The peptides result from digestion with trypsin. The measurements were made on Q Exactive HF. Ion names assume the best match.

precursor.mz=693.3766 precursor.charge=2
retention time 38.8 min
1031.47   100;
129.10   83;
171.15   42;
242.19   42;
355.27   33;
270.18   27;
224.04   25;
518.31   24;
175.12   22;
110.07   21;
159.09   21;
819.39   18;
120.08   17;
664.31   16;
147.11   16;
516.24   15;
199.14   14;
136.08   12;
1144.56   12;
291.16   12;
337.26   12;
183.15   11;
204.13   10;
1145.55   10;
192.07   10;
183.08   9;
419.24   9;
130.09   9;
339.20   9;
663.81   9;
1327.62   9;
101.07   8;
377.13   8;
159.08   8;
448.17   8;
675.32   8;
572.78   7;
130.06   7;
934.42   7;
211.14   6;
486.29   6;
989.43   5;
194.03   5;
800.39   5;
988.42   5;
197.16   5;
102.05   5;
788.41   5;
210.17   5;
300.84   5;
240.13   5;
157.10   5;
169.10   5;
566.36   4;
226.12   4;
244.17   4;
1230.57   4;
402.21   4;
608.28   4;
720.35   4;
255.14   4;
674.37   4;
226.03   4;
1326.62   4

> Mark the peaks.
175.12: y1
419.24: y3
518.31: y4
819.39: y7
934.42: y8
1031.47: y9
516.24: y9++
1144.56: y10
572.78: y10++
242.19: b2
355.27: b3
402.21: y3-NH3
337.26: b3-H2O
102.05: imm E
120.08: imm F

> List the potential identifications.
LKIPDGEDVPFR
P(correct): 99%

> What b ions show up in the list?
b2 and b3.